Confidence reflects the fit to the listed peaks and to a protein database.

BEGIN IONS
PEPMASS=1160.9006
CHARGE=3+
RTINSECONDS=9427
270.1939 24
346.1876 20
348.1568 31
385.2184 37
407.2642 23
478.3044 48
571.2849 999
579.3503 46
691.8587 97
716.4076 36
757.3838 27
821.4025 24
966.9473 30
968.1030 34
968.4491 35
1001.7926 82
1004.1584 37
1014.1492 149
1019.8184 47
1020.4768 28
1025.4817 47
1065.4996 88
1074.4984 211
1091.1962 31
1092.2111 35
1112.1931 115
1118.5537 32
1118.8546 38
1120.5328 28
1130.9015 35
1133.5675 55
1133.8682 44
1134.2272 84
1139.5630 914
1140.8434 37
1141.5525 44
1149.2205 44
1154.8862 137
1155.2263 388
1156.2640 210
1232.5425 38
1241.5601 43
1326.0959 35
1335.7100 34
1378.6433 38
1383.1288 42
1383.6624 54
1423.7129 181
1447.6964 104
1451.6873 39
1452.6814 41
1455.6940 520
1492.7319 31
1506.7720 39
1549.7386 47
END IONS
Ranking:
1) LRDADPILRC(+57.02)EM(+15.99)ASTGEVAC(+57.02)FGEGIHTAFLK, probability 0.60
2) other, probability 0.40
Measured neutral mass: 3479.680 Da
Identified fragments: 270.1939 is b2, 385.2184 is b3, 407.2642 is y3, 478.3044 is y4, 571.2849 is b5, 579.3503 is y5, 716.4076 is y6, 1139.5630 is precursor-CH4SO^3, 1154.8862 is precursor-H2O^3, 1155.2263 is precursor-NH3^3, 1383.1288 is b25^2, 1451.6873 is b26^2, 1455.6940 is y26^2

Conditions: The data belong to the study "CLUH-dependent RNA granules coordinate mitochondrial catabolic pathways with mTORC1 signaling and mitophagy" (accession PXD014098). The sample was sourced from Mus musculus. Peptides were produced with trypsin as the protease. Instrument: Q Exactive (fragmentation by HCD).